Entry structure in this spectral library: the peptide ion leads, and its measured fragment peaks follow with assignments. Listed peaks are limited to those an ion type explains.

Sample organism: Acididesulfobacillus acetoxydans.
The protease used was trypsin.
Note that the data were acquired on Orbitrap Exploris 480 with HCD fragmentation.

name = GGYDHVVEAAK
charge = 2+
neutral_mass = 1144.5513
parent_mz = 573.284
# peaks
101.1080   9 imm K
110.0724   21 imm H
129.1029   100 y1-H2O
130.0873   16 y1-NH3
136.0768   28 imm Y
147.1141   39 y1
218.1512   16 y2
434.7330   9 y8^2+
516.2645   15 y9^2+
517.2997   18 y5
530.2012   13 b5
544.7723   10 y10^2+
601.2737   10 a6
616.3683   22 y6
629.2745   21 b6
753.4142   27 y7
868.4534   13 y8
928.4243   15 b9
P(correct): 0.99

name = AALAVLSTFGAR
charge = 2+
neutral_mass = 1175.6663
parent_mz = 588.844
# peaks
120.0813   31 imm F
143.0827   9 b2
175.1199   18 y1
256.1675   47 b3
299.2101   8 a4
327.2095   29 b4
426.2776   12 b5
551.2949   11 y5
638.3274   69 y6
751.4138   100 y7
850.4850   67 y8
921.5185   49 y9
P(correct): 0.99

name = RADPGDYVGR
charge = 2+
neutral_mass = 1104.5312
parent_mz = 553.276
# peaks
112.0875   4 imm R-NH3
136.0764   9 imm Y
157.1098   3 y1-H2O
158.0940   3 y1-NH3
175.1199   15 y1
326.1472   6 b3-NH3
343.1741   86 b3
494.2748   30 y4
544.7609   30 parent-NH3^2+
595.2537   3 b6-NH3
612.2777   24 b6
763.3774   100 y7
775.3392   7 b7
874.4202   5 b8
878.4140   3 y8
931.4212   4 b9
949.4346   5 y9
P(correct): 0.99

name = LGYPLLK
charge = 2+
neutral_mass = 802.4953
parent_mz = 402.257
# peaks
129.1030   8 y1-H2O
130.0870   5 y1-NH3
136.0764   70 imm Y
143.1189   8 a2
147.1134   12 y1
171.1136   14 b2
183.1502   9 int. PL-CO
193.0984   2 int. GY-CO
211.1451   21 int. PL
221.0939   1 int. GY
233.1300   1 int. YP-CO
235.6729   2 y4^2+
242.1875   3 y2-H2O
260.1979   25 y2
261.1260   2 int. YP
317.2051   3 y5^2+
318.1467   11 int. GYP
324.2298   11 int. PLL
334.1771   2 b3
373.2836   5 y3
374.2110   4 int. YPL
431.2300   12 b4
452.3255   3 y4-H2O
470.3358   82 y4
487.2903   5 int. YPLL
516.3193   10 a5
544.3159   12 b5
633.3997   23 y5
690.4215   100 y6
P(correct): 0.99

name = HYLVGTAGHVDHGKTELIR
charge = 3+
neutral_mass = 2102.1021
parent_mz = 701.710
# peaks
102.0556   20 imm E
110.0718   88 imm H
136.0761   61 imm Y
175.1196   26 y1
273.1360   47 a2
301.1296   96 b2
396.2052   18 b3-H2O
468.7425   18 b9^2+
477.2848   22 y8^2+
681.3665   29 y12^2+
695.7036   52 parent-H2O^3+
696.0236   28 parent-NH3^3+
795.9277   51 y15^2+
816.4911   23 y7
845.4601   57 y16^2+
902.0033   100 y17^2+
974.5392   25 y18-H2O^2+
983.5422   68 y18^2+
1068.5784   28 y9
P(correct): 0.99

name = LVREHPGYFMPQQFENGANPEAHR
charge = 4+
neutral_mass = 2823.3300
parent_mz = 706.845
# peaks
120.0813   50 imm F
305.1621   44 y5^2+
395.2239   21 b7^2+
476.7570   40 b8^2+
550.2891   100 b9^2+
609.3143   95 y5
615.8101   99 b10^2+
635.3669   85 b5
719.8555   23 b12-NH3^2+
723.3533   49 y6
728.3694   51 b12^2+
792.4007   50 b13^2+
797.8792   39 y14^2+
851.4159   43 y8
865.9183   22 b14^2+
965.4728   58 y9
1230.6141   26 b10
P(correct): 0.99